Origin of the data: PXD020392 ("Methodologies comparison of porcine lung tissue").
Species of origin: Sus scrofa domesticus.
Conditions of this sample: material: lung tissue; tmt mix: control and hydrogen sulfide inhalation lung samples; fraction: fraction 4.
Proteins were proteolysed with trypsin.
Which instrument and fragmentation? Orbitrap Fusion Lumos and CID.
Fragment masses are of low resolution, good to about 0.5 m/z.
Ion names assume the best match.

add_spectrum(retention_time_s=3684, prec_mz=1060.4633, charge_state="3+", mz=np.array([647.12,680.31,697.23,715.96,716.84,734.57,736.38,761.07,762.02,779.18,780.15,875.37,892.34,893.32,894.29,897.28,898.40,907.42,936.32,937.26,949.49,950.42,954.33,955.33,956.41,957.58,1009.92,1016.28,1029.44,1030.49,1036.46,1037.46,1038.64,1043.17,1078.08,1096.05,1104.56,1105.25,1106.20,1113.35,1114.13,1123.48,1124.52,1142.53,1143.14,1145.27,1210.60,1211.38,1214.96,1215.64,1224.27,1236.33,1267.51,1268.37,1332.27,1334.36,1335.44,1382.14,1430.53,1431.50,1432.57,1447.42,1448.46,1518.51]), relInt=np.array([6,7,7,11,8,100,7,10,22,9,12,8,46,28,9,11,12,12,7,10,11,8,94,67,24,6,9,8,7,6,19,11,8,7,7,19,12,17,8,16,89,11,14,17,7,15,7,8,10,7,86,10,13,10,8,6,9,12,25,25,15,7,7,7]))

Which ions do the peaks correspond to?
y5 at 647.12; b5 or y13-H2O++ at 779.18; b6 at 892.34; b6 M+1 at 893.32; y7 at 897.28; y8-H2O at 936.32; b7 at 949.49; b7 M+1 at 950.42; y8 at 954.33; y8 M+1 at 955.33; b8 at 1036.46; b8 M+1 at 1037.46; b19-H2O++ at 1104.56; b19++ at 1113.35; b9 at 1123.48; b10 at 1210.60; b11 at 1267.51; b11 M+1 at 1268.37; y24++ at 1332.27

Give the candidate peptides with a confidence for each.
(tmt)-ASEDFLGSSSGYSSEDDYVGYSQTDQR (99%)